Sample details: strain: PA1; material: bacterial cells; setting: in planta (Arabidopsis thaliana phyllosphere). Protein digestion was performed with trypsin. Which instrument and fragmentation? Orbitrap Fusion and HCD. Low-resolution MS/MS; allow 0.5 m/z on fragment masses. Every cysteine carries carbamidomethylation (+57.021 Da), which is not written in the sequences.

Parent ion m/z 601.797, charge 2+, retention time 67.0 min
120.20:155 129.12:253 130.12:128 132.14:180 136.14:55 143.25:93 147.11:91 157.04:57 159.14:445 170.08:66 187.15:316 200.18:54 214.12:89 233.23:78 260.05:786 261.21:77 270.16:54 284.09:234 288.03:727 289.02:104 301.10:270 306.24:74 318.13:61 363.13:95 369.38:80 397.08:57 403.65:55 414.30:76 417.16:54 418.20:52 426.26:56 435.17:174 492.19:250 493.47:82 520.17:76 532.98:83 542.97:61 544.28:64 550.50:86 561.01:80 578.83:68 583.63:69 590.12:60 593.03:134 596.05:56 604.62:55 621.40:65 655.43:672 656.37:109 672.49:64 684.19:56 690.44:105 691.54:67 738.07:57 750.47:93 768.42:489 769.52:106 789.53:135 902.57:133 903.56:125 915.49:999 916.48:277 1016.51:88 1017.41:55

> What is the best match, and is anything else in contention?
TWFLYESTR
Estimated confidence: 98%

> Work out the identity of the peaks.
363.13 (y3+), 492.19 (y4+), 655.43 (y5+), 768.42 (y6+), 915.49 (y7+), 288.03 (b2+), 435.17 (b3+), 157.04 (y1-H2O+), 270.16 (b2-H2O+), 417.16 (b3-H2O+), 260.05 (a2+), 520.17 (a4+), 593.03 (prec-H2O++), 120.20 (Imm-F), 136.14 (Imm-Y), 159.14 (Imm-W), 656.37 (y5+ M+1), 769.52 (y6+ M+1), 916.48 (y7+ M+1)

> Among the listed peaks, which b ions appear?
b2 and b3.